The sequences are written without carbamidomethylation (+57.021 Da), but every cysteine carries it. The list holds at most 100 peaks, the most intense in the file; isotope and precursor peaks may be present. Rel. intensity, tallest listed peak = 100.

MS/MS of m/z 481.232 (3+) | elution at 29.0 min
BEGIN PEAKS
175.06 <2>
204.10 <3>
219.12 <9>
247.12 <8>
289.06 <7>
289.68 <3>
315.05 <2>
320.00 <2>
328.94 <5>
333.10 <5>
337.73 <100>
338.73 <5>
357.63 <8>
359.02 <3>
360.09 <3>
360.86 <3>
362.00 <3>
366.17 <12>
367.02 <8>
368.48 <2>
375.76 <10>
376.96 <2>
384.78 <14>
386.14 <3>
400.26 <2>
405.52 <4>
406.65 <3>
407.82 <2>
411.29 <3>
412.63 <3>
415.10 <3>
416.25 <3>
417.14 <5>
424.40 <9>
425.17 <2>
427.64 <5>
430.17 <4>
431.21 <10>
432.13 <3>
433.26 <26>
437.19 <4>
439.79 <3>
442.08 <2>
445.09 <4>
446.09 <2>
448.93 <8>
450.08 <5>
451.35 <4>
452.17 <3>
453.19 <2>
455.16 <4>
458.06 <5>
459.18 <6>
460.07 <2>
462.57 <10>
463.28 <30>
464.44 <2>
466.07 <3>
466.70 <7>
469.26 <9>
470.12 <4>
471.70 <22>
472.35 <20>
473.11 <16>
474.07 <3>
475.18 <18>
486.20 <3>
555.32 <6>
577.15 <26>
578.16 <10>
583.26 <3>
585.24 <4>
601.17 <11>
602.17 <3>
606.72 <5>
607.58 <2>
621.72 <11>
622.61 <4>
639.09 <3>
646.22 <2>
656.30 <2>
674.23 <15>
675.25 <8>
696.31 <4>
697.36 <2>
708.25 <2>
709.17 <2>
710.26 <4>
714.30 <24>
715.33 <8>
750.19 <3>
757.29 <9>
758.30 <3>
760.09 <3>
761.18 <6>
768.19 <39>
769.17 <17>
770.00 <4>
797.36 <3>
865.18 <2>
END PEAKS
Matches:
#1 TQNHGTEPPFTGR | very high, 99%
Mods: none
Calculated monoisotopic mass: 1440.6746 Da
Explained intensity: 39%
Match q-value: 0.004
Organism: Escherichia coli
Precursor neutral mass: 1440.674 Da
Stretches of unproven order: T1-T6, P9-F10, T11-G12
Matched peaks: {"175.06": "y1 +R", "333.10": "y3 +TG", "577.15": "y5 +PF", "674.23": "y6 +P", "337.73": "y6++", "639.09": "b6", "768.19": "b7 +E", "384.78": "b7++", "865.18": "b8 +P", "433.26": "b8++", "375.76": "b7-H2O++", "475.18": "parent-H2O+++", "578.16": "y5 M+1", "675.25": "y6 M+1", "769.17": "b7 M+1"}

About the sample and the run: The sample was taken from Escherichia coli. Proteins were proteolysed with trypsin. Fragmentation | CID. Fragment tolerance: 0.5 m/z.